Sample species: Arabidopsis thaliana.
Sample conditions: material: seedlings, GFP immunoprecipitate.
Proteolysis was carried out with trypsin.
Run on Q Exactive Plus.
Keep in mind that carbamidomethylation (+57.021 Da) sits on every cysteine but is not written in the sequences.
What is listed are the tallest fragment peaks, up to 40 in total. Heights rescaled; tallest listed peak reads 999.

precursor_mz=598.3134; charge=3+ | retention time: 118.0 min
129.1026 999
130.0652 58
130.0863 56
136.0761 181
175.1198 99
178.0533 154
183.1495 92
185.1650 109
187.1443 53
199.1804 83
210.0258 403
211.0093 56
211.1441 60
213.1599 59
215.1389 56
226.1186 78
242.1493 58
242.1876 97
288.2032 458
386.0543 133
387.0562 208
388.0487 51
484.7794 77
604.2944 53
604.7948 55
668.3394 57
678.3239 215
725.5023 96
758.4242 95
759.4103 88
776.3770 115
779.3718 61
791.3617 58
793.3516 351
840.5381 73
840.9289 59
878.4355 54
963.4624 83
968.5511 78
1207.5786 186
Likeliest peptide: IKTDKPFGIN(+0.98)GSMDLR
Estimated probability: 99%
Elemental formula: C78H129N21O25S
Calculated monoisotopic mass: 1791.9189 Da
Intensity explained: 32%
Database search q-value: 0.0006
Residues whose order the peaks leave open: I1-K2, T3-D4, P6-F7, G8-I9, G11-D14
Fragment annotation: 175.1198 y1, 288.2032 y2, 678.3239 y6, 793.3516 y7, 963.4624 y9, 1207.5786 y11, 604.2944 y11++, 668.3394 y12++, 776.3770 y14++, 242.1876 b2, 604.7948 y11++ isotope